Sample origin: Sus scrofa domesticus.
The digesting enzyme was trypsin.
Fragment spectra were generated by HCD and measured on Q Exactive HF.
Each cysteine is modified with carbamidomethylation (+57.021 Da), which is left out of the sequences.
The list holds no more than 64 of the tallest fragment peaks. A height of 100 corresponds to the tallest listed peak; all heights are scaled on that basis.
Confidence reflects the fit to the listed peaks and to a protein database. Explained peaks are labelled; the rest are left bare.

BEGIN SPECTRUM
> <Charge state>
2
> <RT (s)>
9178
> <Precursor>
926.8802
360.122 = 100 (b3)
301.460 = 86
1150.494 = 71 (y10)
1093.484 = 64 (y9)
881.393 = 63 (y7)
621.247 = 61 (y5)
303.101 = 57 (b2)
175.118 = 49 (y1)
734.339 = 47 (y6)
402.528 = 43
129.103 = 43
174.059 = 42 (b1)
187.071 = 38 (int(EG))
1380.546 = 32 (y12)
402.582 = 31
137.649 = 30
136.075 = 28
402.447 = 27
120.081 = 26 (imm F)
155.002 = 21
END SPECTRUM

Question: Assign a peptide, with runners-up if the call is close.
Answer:
  (+42.01)-MEGLDDGPDFLSDEDR, 99%

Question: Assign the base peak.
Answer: The peak at m/z 360.122 comes from b3, that is, the first 3 residues (MEG), charge 1+.

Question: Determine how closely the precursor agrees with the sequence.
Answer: Theoretical m/z 926.8807; mass error -0.6 ppm.